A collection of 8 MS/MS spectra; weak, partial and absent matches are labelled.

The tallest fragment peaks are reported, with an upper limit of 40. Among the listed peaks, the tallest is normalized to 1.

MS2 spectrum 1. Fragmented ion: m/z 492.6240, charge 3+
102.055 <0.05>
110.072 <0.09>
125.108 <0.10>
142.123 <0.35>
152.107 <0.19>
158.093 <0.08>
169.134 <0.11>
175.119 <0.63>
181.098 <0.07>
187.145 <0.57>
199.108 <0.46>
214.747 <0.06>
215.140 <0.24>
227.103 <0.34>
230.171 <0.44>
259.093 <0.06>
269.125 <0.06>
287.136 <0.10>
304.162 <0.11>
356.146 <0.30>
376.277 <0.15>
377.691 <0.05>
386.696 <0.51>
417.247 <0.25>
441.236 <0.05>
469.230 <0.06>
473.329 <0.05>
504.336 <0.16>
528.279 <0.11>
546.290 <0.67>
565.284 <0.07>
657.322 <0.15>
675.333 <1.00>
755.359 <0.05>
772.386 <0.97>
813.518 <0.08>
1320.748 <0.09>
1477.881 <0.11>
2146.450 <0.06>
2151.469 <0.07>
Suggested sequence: (tmt)-TQGTNQIQK(tmt)
Conf.: low
Marked peaks:
102.055 <0.05> [n/a]
110.072 <0.09> [n/a]
125.108 <0.10> [n/a]
142.123 <0.35> [n/a]
152.107 <0.19> [n/a]
158.093 <0.08> [n/a]
169.134 <0.11> [n/a]
175.119 <0.63> [n/a]
181.098 <0.07> [n/a]
187.145 <0.57> [n/a]
199.108 <0.46> [n/a]
214.747 <0.06> [n/a]
215.140 <0.24> [n/a]
227.103 <0.34> [n/a]
230.171 <0.44> [tag ion]
259.093 <0.06> [n/a]
269.125 <0.06> [n/a]
287.136 <0.10> [n/a]
304.162 <0.11> [n/a]
356.146 <0.30> [n/a]
376.277 <0.15> [y1]
377.691 <0.05> [n/a]
386.696 <0.51> [n/a]
417.247 <0.25> [n/a]
441.236 <0.05> [n/a]
469.230 <0.06> [n/a]
473.329 <0.05> [n/a]
504.336 <0.16> [y2]
528.279 <0.11> [n/a]
546.290 <0.67> [n/a]
565.284 <0.07> [n/a]
657.322 <0.15> [n/a]
675.333 <1.00> [n/a]
755.359 <0.05> [n/a]
772.386 <0.97> [n/a]
813.518 <0.08> [n/a]
1320.748 <0.09> [n/a]
1477.881 <0.11> [n/a]
2146.450 <0.06> [n/a]
2151.469 <0.07> [n/a]

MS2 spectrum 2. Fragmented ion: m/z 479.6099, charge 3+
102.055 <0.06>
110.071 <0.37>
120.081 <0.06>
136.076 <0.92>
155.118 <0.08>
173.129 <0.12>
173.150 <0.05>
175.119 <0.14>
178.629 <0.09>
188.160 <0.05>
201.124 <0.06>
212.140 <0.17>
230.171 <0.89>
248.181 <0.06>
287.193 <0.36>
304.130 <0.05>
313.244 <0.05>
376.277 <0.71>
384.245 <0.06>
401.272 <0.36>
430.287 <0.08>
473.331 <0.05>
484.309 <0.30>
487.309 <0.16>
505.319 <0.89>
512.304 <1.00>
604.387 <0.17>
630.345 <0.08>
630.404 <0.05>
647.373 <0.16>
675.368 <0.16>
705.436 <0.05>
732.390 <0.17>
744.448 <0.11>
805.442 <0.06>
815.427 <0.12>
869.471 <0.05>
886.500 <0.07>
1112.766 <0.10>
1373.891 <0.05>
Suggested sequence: (tmt)-GPQYGTVEK(tmt)
Conf.: very high
Mods: a TMT 6/10/11-plex tag on the N-terminus and a TMT 6/10/11-plex tag on K9
Chemical formula: C59[13C]8H107N13[15N]2O19
Monoisotopic mass: 1435.8077 Da
Error: +0.1 ppm
Order not shown by the fragments: none
Marked peaks:
102.055 <0.06> [immonium E]
110.071 <0.37> [n/a]
120.081 <0.06> [n/a]
136.076 <0.92> [immonium Y]
155.118 <0.08> [n/a]
173.129 <0.12> [internal TV-CO]
173.150 <0.05> [n/a]
175.119 <0.14> [n/a]
178.629 <0.09> [n/a]
188.160 <0.05> [n/a]
201.124 <0.06> [internal TV]
212.140 <0.17> [n/a]
230.171 <0.89> [tag ion]
248.181 <0.06> [n/a]
287.193 <0.36> [b1]
304.130 <0.05> [n/a]
313.244 <0.05> [n/a]
376.277 <0.71> [y1]
384.245 <0.06> [b2]
401.272 <0.36> [n/a]
430.287 <0.08> [n/a]
473.331 <0.05> [n/a]
484.309 <0.30> [a3]
487.309 <0.16> [y2-H2O]
505.319 <0.89> [y2]
512.304 <1.00> [b3]
604.387 <0.17> [y3]
630.345 <0.08> [n/a]
630.404 <0.05> [n/a]
647.373 <0.16> [a4]
675.368 <0.16> [b4]
705.436 <0.05> [y4]
732.390 <0.17> [b5]
744.448 <0.11> [y5-H2O]
805.442 <0.06> [n/a]
815.427 <0.12> [b6-H2O]
869.471 <0.05> [n/a]
886.500 <0.07> [n/a]
1112.766 <0.10> [n/a]
1373.891 <0.05> [n/a]

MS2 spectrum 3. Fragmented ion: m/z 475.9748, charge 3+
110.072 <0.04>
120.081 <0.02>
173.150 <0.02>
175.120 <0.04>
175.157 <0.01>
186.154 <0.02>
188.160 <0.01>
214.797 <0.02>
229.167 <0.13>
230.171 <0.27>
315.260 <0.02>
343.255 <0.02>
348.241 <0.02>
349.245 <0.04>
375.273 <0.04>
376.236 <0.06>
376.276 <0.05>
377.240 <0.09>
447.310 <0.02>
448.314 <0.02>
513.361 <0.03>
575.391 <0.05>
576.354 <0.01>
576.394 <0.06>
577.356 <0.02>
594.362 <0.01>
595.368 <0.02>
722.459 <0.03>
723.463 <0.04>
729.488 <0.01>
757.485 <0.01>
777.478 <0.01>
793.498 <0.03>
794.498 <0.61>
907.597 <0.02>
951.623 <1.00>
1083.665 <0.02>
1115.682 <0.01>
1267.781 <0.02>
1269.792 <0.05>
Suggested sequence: (tmt)-ILGPFHK(tmt)R
Conf.: high
Mods: a TMT 6/10/11-plex tag on the N-terminus and a TMT 6/10/11-plex tag on K7
Chemical formula: C62[13C]8H114N16[15N]2O13
Monoisotopic mass: 1424.9022 Da
Error: +0.3 ppm
Order not shown by the fragments: L2-G3, P4-F5, H6-K7
Marked peaks:
110.072 <0.04> [immonium H]
120.081 <0.02> [immonium F]
173.150 <0.02> [n/a]
175.120 <0.04> [y1]
175.157 <0.01> [n/a]
186.154 <0.02> [n/a]
188.160 <0.01> [n/a]
214.797 <0.02> [n/a]
229.167 <0.13> [n/a]
230.171 <0.27> [tag ion]
315.260 <0.02> [a1]
343.255 <0.02> [b1]
348.241 <0.02> [n/a]
349.245 <0.04> [n/a]
375.273 <0.04> [n/a]
376.236 <0.06> [n/a]
376.276 <0.05> [n/a]
377.240 <0.09> [n/a]
447.310 <0.02> [n/a]
448.314 <0.02> [n/a]
513.361 <0.03> [b3]
575.391 <0.05> [n/a]
576.354 <0.01> [n/a]
576.394 <0.06> [n/a]
577.356 <0.02> [n/a]
594.362 <0.01> [n/a]
595.368 <0.02> [n/a]
722.459 <0.03> [n/a]
723.463 <0.04> [n/a]
729.488 <0.01> [a5]
757.485 <0.01> [b5]
777.478 <0.01> [n/a]
793.498 <0.03> [n/a]
794.498 <0.61> [n/a]
907.597 <0.02> [n/a]
951.623 <1.00> [n/a]
1083.665 <0.02> [y7]
1115.682 <0.01> [n/a]
1267.781 <0.02> [n/a]
1269.792 <0.05> [n/a]

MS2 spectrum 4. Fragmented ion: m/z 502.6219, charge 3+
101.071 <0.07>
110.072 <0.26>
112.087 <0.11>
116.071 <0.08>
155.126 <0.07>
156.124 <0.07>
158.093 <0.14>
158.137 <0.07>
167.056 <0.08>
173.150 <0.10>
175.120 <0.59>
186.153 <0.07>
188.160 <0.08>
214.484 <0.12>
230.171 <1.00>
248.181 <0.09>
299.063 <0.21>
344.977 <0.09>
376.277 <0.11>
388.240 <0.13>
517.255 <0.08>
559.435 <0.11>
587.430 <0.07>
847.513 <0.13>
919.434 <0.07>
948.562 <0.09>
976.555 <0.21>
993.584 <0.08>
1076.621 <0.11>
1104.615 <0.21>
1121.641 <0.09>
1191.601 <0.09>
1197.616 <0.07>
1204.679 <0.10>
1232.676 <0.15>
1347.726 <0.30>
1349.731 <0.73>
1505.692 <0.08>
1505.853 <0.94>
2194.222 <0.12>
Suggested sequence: (tmt)-K(tmt)MEEQQVR
Conf.: very high
Mods: a TMT 6/10/11-plex tag on the N-terminus and a TMT 6/10/11-plex tag on K1
Chemical formula: C58[13C]8H114N16[15N]2O19S
Monoisotopic mass: 1504.8437 Da
Error: +0.1 ppm
Order not shown by the fragments: M2-E3
Marked peaks:
101.071 <0.07> [immonium Q]
110.072 <0.26> [n/a]
112.087 <0.11> [immonium R-NH3]
116.071 <0.08> [n/a]
155.126 <0.07> [n/a]
156.124 <0.07> [n/a]
158.093 <0.14> [y1-NH3]
158.137 <0.07> [n/a]
167.056 <0.08> [n/a]
173.150 <0.10> [n/a]
175.120 <0.59> [y1]
186.153 <0.07> [n/a]
188.160 <0.08> [n/a]
214.484 <0.12> [n/a]
230.171 <1.00> [tag ion]
248.181 <0.09> [n/a]
299.063 <0.21> [n/a]
344.977 <0.09> [n/a]
376.277 <0.11> [n/a]
388.240 <0.13> [n/a]
517.255 <0.08> [n/a]
559.435 <0.11> [a1]
587.430 <0.07> [b1]
847.513 <0.13> [b3]
919.434 <0.07> [y7]
948.562 <0.09> [a4]
976.555 <0.21> [b4]
993.584 <0.08> [n/a]
1076.621 <0.11> [a5]
1104.615 <0.21> [b5]
1121.641 <0.09> [n/a]
1191.601 <0.09> [n/a]
1197.616 <0.07> [n/a]
1204.679 <0.10> [a6]
1232.676 <0.15> [b6]
1347.726 <0.30> [n/a]
1349.731 <0.73> [n/a]
1505.692 <0.08> [n/a]
1505.853 <0.94> [parent]
2194.222 <0.12> [n/a]

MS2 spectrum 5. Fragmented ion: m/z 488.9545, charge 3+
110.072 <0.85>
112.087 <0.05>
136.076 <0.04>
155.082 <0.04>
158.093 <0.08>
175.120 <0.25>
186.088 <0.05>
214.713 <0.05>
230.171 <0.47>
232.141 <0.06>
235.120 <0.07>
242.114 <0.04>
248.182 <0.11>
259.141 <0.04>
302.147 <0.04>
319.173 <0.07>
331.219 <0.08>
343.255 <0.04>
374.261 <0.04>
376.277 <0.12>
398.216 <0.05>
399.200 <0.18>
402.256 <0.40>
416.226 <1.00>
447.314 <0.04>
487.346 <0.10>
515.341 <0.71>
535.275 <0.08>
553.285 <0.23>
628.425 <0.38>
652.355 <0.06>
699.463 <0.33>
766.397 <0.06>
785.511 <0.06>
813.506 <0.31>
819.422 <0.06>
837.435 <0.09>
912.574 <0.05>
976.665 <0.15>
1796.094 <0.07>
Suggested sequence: (tmt)-TAIIANVHPGSR
Conf.: very high
Mods: a TMT 6/10/11-plex tag on the N-terminus
Chemical formula: C61[13C]4H110N19[15N]O18
Monoisotopic mass: 1463.8412 Da
Error: +0.4 ppm
Order not shown by the fragments: G10-S11
Marked peaks:
110.072 <0.85> [immonium H]
112.087 <0.05> [immonium R-NH3]
136.076 <0.04> [n/a]
155.082 <0.04> [internal PG]
158.093 <0.08> [y1-NH3]
175.120 <0.25> [y1]
186.088 <0.05> [internal AN]
214.713 <0.05> [n/a]
230.171 <0.47> [tag ion]
232.141 <0.06> [n/a]
235.120 <0.07> [internal HP]
242.114 <0.04> [internal PGS]
248.182 <0.11> [n/a]
259.141 <0.04> [n/a]
302.147 <0.04> [y3-NH3]
319.173 <0.07> [y3]
331.219 <0.08> [b1]
343.255 <0.04> [n/a]
374.261 <0.04> [a2]
376.277 <0.12> [n/a]
398.216 <0.05> [y4-H2O]
399.200 <0.18> [y4-NH3]
402.256 <0.40> [b2]
416.226 <1.00> [y4]
447.314 <0.04> [n/a]
487.346 <0.10> [a3]
515.341 <0.71> [b3]
535.275 <0.08> [y5-H2O]
553.285 <0.23> [y5]
628.425 <0.38> [b4]
652.355 <0.06> [y6]
699.463 <0.33> [b5]
766.397 <0.06> [y7]
785.511 <0.06> [a6]
813.506 <0.31> [b6]
819.422 <0.06> [y8-H2O]
837.435 <0.09> [y8]
912.574 <0.05> [b7]
976.665 <0.15> [n/a]
1796.094 <0.07> [n/a]

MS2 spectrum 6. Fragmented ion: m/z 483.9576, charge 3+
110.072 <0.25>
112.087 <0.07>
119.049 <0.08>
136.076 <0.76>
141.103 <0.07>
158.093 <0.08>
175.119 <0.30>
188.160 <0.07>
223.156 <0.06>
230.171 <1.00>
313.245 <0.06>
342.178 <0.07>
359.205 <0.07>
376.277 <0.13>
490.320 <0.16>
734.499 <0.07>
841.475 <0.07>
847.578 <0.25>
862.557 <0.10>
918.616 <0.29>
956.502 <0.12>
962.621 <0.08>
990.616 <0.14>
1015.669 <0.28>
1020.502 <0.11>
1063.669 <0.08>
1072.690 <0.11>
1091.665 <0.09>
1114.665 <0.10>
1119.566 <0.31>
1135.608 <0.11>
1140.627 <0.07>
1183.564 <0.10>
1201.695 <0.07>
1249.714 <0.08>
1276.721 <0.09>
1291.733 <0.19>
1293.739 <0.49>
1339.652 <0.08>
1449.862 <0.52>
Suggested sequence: (tmt)-FK(tmt)QQTPSR
Conf.: high
Mods: a TMT 6/10/11-plex tag on the N-terminus and a TMT 6/10/11-plex tag on K2
Chemical formula: C59[13C]8H110N16[15N]2O17
Monoisotopic mass: 1448.8505 Da
Error: +0.3 ppm
Order not shown by the fragments: F1-K2, P6-S7
Marked peaks:
110.072 <0.25> [n/a]
112.087 <0.07> [immonium R-NH3]
119.049 <0.08> [n/a]
136.076 <0.76> [n/a]
141.103 <0.07> [n/a]
158.093 <0.08> [y1-NH3]
175.119 <0.30> [y1]
188.160 <0.07> [n/a]
223.156 <0.06> [n/a]
230.171 <1.00> [tag ion]
313.245 <0.06> [n/a]
342.178 <0.07> [y3-NH3]
359.205 <0.07> [y3]
376.277 <0.13> [n/a]
490.320 <0.16> [n/a]
734.499 <0.07> [b2]
841.475 <0.07> [n/a]
847.578 <0.25> [n/a]
862.557 <0.10> [b3]
918.616 <0.29> [n/a]
956.502 <0.12> [n/a]
962.621 <0.08> [a4]
990.616 <0.14> [b4]
1015.669 <0.28> [n/a]
1020.502 <0.11> [n/a]
1063.669 <0.08> [a5]
1072.690 <0.11> [n/a]
1091.665 <0.09> [b5]
1114.665 <0.10> [n/a]
1119.566 <0.31> [n/a]
1135.608 <0.11> [n/a]
1140.627 <0.07> [n/a]
1183.564 <0.10> [n/a]
1201.695 <0.07> [n/a]
1249.714 <0.08> [n/a]
1276.721 <0.09> [n/a]
1291.733 <0.19> [n/a]
1293.739 <0.49> [n/a]
1339.652 <0.08> [n/a]
1449.862 <0.52> [parent]

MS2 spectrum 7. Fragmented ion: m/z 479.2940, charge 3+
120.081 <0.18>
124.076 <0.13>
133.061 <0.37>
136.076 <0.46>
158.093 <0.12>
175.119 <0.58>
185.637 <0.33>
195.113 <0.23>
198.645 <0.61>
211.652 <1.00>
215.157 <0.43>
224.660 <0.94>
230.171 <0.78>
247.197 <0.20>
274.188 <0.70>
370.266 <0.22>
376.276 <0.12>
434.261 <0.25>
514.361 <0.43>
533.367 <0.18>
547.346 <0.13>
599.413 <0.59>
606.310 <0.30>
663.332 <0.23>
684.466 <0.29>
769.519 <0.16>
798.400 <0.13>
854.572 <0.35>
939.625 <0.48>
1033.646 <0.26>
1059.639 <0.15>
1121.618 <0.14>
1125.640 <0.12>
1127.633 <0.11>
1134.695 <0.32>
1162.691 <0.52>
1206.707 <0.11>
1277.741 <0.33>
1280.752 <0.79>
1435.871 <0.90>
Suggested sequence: (tmt)-FGIEK(tmt)EVR
Conf.: very high
Mods: a TMT 6/10/11-plex tag on the N-terminus and a TMT 6/10/11-plex tag on K5
Chemical formula: C60[13C]8H112N14[15N]2O17
Monoisotopic mass: 1434.8600 Da
Error: +0.1 ppm
Order not shown by the fragments: E4-K5
Marked peaks:
120.081 <0.18> [immonium F]
124.076 <0.13> [n/a]
133.061 <0.37> [n/a]
136.076 <0.46> [n/a]
158.093 <0.12> [y1-NH3]
175.119 <0.58> [y1]
185.637 <0.33> [n/a]
195.113 <0.23> [n/a]
198.645 <0.61> [n/a]
211.652 <1.00> [n/a]
215.157 <0.43> [n/a]
224.660 <0.94> [n/a]
230.171 <0.78> [tag ion]
247.197 <0.20> [n/a]
274.188 <0.70> [y2]
370.266 <0.22> [n/a]
376.276 <0.12> [n/a]
434.261 <0.25> [b2]
514.361 <0.43> [n/a]
533.367 <0.18> [n/a]
547.346 <0.13> [b3]
599.413 <0.59> [n/a]
606.310 <0.30> [n/a]
663.332 <0.23> [n/a]
684.466 <0.29> [n/a]
769.519 <0.16> [n/a]
798.400 <0.13> [n/a]
854.572 <0.35> [n/a]
939.625 <0.48> [n/a]
1033.646 <0.26> [b5]
1059.639 <0.15> [y7]
1121.618 <0.14> [n/a]
1125.640 <0.12> [n/a]
1127.633 <0.11> [n/a]
1134.695 <0.32> [a6]
1162.691 <0.52> [b6]
1206.707 <0.11> [n/a]
1277.741 <0.33> [n/a]
1280.752 <0.79> [n/a]
1435.871 <0.90> [parent]

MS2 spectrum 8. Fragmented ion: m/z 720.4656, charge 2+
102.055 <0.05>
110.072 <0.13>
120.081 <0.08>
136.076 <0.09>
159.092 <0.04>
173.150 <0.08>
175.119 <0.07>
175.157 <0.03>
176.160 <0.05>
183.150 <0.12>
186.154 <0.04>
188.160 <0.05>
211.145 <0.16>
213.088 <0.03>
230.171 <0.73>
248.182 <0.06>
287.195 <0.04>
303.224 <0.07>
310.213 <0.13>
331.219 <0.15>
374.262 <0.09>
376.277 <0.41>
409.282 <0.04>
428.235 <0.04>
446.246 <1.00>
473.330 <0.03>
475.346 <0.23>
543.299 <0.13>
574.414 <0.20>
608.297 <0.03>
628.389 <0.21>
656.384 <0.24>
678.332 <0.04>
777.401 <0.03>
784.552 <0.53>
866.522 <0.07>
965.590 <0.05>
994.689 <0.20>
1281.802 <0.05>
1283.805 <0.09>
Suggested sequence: (tmt)-TDPIPIVVK(tmt)
Conf.: very high
Mods: a TMT 6/10/11-plex tag on the N-terminus and a TMT 6/10/11-plex tag on K9
Chemical formula: C62[13C]8H120N12[15N]2O17
Monoisotopic mass: 1438.9165 Da
Error: +0.1 ppm
Order not shown by the fragments: P5-I6
Marked peaks:
102.055 <0.05> [n/a]
110.072 <0.13> [n/a]
120.081 <0.08> [n/a]
136.076 <0.09> [n/a]
159.092 <0.04> [n/a]
173.150 <0.08> [n/a]
175.119 <0.07> [n/a]
175.157 <0.03> [n/a]
176.160 <0.05> [n/a]
183.150 <0.12> [internal PI-CO]
186.154 <0.04> [n/a]
188.160 <0.05> [n/a]
211.145 <0.16> [internal PI]
213.088 <0.03> [internal DP]
230.171 <0.73> [tag ion]
248.182 <0.06> [n/a]
287.195 <0.04> [n/a]
303.224 <0.07> [a1]
310.213 <0.13> [internal PIV]
331.219 <0.15> [b1]
374.262 <0.09> [n/a]
376.277 <0.41> [y1]
409.282 <0.04> [internal PIVV]
428.235 <0.04> [b2-H2O]
446.246 <1.00> [b2]
473.330 <0.03> [n/a]
475.346 <0.23> [y2]
543.299 <0.13> [b3]
574.414 <0.20> [y3]
608.297 <0.03> [n/a]
628.389 <0.21> [a4]
656.384 <0.24> [b4]
678.332 <0.04> [n/a]
777.401 <0.03> [n/a]
784.552 <0.53> [y5]
866.522 <0.07> [b6]
965.590 <0.05> [b7]
994.689 <0.20> [y7]
1281.802 <0.05> [n/a]
1283.805 <0.09> [n/a]

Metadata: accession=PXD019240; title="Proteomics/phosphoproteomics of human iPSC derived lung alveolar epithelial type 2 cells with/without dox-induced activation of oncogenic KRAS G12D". The sample originates from Homo sapiens. Proteolysis was carried out with trypsin. For these measurements the instrument was Q Exactive HF-X. Processing: isotope clusters collapsed and converted to charge 1; other peaks left as measured.